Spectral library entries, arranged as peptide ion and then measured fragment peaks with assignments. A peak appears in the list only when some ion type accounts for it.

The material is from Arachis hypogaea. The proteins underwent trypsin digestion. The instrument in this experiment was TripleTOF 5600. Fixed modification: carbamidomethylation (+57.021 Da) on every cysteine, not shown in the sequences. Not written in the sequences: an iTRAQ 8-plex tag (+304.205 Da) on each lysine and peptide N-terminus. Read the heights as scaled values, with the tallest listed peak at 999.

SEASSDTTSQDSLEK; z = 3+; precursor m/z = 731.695
216.10 ... 242 int SQ
305.21 ... 267 tag ion
392.25 ... 322 b1+
451.31 ... 999 y1+
521.28 ... 407 b2+
562.34 ... 329 y2-H2O+
580.37 ... 475 y2+
661.35 ... 243 b4-H2O+
679.35 ... 463 b4+
693.44 ... 200 y3+
748.38 ... 130 b5-H2O+
766.39 ... 206 b5+
780.48 ... 368 y4+
881.41 ... 620 b6+
895.50 ... 205 y5+
964.47 ... 339 b7-H2O+
982.46 ... 460 b7+
1005.55 ... 121 y6-H2O+
1006.54 ... 129 y6-NH3+
1065.50 ... 227 b8-H2O+
1083.51 ... 130 b8+
1093.58 ... 99 y7-NH3+
1170.52 ... 101 b9+
Posterior probability: 99%

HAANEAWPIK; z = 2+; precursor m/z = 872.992
414.27 ... 576 a1+
442.27 ... 999 b1+
513.31 ... 632 b2+
584.34 ... 346 b3+
661.46 ... 873 y3+
827.42 ... 870 b5+
847.54 ... 679 y4+
898.48 ... 385 b6+
1084.55 ... 624 b7+
1294.68 ... 246 b9+
1303.73 ... 246 y9+
Posterior probability: 99%

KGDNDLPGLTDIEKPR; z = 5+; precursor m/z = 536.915
175.12 ... 156 y1+
255.14 ... 105 y2-NH3+
268.16 ... 80 int LPG
272.17 ... 169 y2+
305.21 ... 127 tag ion
512.31 ... 113 b4++
581.84 ... 139 y7++
666.90 ... 135 y9++
704.47 ... 145 y3+
737.51 ... 242 b1+
794.52 ... 63 b2+
833.52 ... 95 y4+
909.55 ... 189 b3+
946.60 ... 191 y5+
1061.62 ... 224 y6+
1138.63 ... 999 b5+
1251.70 ... 96 b6+
1275.75 ... 68 y8+
1429.83 ... 393 y10+
Posterior probability: 99%